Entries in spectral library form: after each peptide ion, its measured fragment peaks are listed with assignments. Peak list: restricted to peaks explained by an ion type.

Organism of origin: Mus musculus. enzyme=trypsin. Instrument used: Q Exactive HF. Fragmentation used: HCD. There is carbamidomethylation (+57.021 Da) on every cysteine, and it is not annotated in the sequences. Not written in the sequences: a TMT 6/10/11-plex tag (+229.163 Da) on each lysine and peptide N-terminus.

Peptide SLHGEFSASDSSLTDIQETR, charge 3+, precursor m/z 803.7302
(430.286; 999) [b2]  (646.352; 799) [y5]  (377.208; 741) [b5^2+]  (230.170; 697) [intact tag]  (276.167; 570) [y2]
(120.081; 506) [imm(F)]  (862.426; 429) [y7]  (312.687; 429) [b4^2+]  (567.345; 417) [b3]  (175.119; 371) [y1]
(753.410; 370) [b5]  (317.202; 368) [b1]  (1149.576; 354) [y10]  (624.366; 296) [b4]  (284.176; 276) [b3^2+]
(761.378; 221) [y6]  (539.350; 220) [a3]  (402.291; 207) [a2]  (725.413; 202) [a5]  (1062.540; 191) [y9]
(485.254; 183) [b7-H2O^2+]  (1351.631; 175) [y12]  (450.742; 175) [b6^2+]  (201.123; 172) [int(SL)]  (159.076; 105) [int(SA)]
(533.267; 104) [y4]  (187.071; 101) [int(GE)]  (203.066; 92) [int(SD)]  (1264.602; 90) [y11]  (173.129; 89) [int(SL-CO)]
(242.150; 85) [int(IQ)]  (217.082; 85) [int(TD)]  (494.258; 71) [b7^2+]  (158.092; 70) [y1-NH3]  (258.108; 69) [int(QE)]
(330.166; 65) [int(LTD)]  (387.199; 65) [y3-H2O]  (630.807; 58) [b10^2+]  (259.140; 58) [y2-NH3]  (405.209; 57) [y3]
(175.072; 52) [int(SS)]
Assignment confidence: 99%

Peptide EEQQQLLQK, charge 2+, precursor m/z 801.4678
(230.170; 999) [intact tag]  (376.275; 240) [y1]  (872.432; 185) [b5]  (359.213; 185) [b1]  (744.373; 185) [b4]
(488.255; 179) [b2]  (504.335; 172) [y2]  (617.420; 159) [y3]  (616.314; 156) [b3]  (985.515; 152) [b6]
(331.217; 137) [a1]  (730.502; 101) [y4]  (1098.596; 98) [b7]  (588.318; 96) [a3]  (844.435; 95) [a5]
(716.377; 75) [a4]  (460.261; 47) [a2]  (858.562; 46) [y5]  (986.617; 39) [y6]  (957.518; 37) [a6]
(257.125; 34) [int(QQ)]  (242.149; 29) [int(QL)]  (487.308; 19) [y2-NH3]
Assignment confidence: 99%